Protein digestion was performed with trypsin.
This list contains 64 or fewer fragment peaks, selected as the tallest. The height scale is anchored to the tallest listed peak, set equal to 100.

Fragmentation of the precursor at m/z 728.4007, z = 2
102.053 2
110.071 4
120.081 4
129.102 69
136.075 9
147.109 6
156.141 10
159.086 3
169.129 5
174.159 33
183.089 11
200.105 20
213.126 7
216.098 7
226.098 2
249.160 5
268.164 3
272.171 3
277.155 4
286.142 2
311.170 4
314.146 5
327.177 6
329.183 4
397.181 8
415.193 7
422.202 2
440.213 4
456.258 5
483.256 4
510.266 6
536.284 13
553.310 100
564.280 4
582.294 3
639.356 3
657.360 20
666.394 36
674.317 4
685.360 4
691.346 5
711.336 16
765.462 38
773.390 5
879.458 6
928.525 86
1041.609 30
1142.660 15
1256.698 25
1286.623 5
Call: AQNTLYVLPPSPR [firm, 99%]
Molecular formula: C66H106N18O19; Calculated monoisotopic mass: 1454.7882 Da; Mass error: -0.9 ppm; Intensity explained: 65%; Backbone bonds with an ion: 9 of 12; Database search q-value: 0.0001; Observed mass: 1454.787 Da; Residues the ladder does not order: A1-Q2, P10-S11, P12-R13
Identified fragments:
272.17: y2
456.26: y4
553.31: y5
666.39: y6
765.46: y7
928.53: y8
1041.61: y9
1142.66: y10
1256.70: y11
200.11: b2
314.15: b3
415.19: b4
691.35: b6
536.28: y5-NH3
397.18: b4-H2O
510.27: b5-H2O
674.32: b6-NH3
773.39: b7-NH3
216.10: NT internal
249.16: LY-CO internal
277.16: LY internal
311.17: NTL-H2O internal
329.18: NTL internal
136.08: Y immonium